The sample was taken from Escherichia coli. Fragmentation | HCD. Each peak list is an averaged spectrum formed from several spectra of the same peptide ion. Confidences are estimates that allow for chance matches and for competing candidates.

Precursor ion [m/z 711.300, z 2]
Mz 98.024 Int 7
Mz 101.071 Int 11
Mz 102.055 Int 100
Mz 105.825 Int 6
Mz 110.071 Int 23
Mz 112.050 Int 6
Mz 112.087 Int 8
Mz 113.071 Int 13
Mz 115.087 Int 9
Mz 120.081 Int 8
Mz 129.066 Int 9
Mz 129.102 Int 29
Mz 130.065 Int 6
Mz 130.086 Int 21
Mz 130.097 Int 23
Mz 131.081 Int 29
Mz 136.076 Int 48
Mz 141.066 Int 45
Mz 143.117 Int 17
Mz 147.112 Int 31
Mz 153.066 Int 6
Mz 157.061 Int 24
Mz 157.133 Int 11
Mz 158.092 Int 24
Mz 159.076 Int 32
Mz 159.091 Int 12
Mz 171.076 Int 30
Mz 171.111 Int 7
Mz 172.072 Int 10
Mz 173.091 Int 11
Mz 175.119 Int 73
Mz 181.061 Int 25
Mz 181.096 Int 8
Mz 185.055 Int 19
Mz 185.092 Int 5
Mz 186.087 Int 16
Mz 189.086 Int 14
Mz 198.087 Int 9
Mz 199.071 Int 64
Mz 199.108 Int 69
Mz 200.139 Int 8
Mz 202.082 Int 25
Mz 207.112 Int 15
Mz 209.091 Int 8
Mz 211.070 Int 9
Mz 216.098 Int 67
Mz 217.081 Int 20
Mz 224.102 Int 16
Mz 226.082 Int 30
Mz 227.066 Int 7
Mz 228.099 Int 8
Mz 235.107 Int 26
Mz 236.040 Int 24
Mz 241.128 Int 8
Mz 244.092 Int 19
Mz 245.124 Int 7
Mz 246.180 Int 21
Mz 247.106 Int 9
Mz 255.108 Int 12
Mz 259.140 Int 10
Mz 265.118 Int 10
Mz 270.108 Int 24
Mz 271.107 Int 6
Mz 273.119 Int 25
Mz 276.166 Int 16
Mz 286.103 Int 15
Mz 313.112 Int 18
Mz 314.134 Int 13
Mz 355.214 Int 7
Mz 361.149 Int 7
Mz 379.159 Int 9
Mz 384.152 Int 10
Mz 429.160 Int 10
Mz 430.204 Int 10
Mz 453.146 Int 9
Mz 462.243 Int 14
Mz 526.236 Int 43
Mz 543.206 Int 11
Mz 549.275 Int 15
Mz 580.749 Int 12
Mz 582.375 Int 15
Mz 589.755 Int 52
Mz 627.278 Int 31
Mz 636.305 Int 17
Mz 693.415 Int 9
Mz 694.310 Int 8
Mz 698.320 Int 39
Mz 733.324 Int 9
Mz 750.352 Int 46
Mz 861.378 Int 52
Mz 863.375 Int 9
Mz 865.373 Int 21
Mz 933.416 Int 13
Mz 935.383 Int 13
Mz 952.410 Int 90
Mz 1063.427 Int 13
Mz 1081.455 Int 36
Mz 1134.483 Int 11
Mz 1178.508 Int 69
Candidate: NEPESDNSSWTR
Posterior probability: 0.99
Modified residues: none
Chemical formula: C57H84N18O25
Calculated monoisotopic mass: 1420.5855 Da
Explained intensity: 38%
Fragment ions:
imm. E	102.055
y8	952.410
y1	175.119
y10	1178.508
a2	216.098
y10++	589.755
y6	750.352
y9	1081.455
b2-H2O	226.082
y1-NH3	158.092
y7	865.373
b2	244.092
y5	636.305
y2	276.166
y4	549.275
y3	462.243
int. PES	314.134
y8-NH3	935.383
imm. W	159.091
y10-H2O++	580.749
int. PESDN	543.206
int. PESD	429.160
y2-NH3	259.140
y6-NH3	733.324
imm. R-NH3	112.087
b2-NH3	227.066
int. SSW	361.149